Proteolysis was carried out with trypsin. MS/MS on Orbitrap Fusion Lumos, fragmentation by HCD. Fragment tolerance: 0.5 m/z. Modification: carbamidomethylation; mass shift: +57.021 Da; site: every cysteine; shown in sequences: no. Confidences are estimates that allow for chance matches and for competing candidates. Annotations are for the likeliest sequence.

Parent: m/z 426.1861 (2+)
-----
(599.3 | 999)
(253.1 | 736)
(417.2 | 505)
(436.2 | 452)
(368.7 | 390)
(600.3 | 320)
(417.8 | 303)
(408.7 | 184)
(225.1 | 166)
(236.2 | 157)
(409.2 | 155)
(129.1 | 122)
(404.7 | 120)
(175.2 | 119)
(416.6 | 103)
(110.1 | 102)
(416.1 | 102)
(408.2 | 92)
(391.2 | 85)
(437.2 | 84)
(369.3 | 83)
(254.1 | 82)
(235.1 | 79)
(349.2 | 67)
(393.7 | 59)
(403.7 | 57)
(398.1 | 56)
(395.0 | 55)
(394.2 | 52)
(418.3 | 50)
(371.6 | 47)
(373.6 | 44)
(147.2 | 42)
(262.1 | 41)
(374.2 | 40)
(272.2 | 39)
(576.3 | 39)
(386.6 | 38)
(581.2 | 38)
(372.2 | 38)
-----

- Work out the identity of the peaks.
  y1 +R (175.2), y2 +S (262.1), y3 +S (349.2), y4 +S (436.2), y5 +Y (599.3), y6^2 +H (368.7), b2 +DH (253.1), b3 +Y (416.1), b2-H2O (235.1), b3-H2O (398.1), a2 (225.1), prec-H2O^2 (417.2), imm. H (110.1), y4 13C (437.2), y5 13C (600.3)

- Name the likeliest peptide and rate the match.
  DHYSSSR, probability 99%